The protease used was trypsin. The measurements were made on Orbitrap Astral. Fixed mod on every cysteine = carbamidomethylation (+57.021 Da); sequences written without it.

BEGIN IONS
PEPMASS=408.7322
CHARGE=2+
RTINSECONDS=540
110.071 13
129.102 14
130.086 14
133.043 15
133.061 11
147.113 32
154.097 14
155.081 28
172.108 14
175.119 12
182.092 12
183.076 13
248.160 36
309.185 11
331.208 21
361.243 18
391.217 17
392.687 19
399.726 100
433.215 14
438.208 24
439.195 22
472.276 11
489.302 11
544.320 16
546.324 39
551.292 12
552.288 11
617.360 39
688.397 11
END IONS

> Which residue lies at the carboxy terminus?
Lysine, K.

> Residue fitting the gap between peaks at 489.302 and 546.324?
gap=57.022; residue=glycine (G); residue mass=57.021

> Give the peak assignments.
y1 +K 147.11
y2 +T 248.16
y3 +L 361.24
y4 +Q 489.30
y5 +G 546.32
y6 +A 617.36
y6^2+ 309.19
y7 +A 688.40
y1-H2O 129.10
y1-NH3 130.09
y4-NH3 472.28
b2-H2O 182.09
b2-NH3 183.08
b5-H2O 438.21
b5-NH3 439.20
b6-H2O 551.29
a2 172.11
p-H2O^2+ 399.73

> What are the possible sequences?
QAAGQLTK, secure

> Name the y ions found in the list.
y1, y2, y3, y4, y5, y6 and y7.

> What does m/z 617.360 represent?
m/z 617.360 = y6; the last 6 residues (AGQLTK), charge 1+.

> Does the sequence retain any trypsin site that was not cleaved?
It has none.

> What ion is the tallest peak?
m/z 399.726 corresponds to p-H2O^2+, i.e. the whole peptide after loss of water.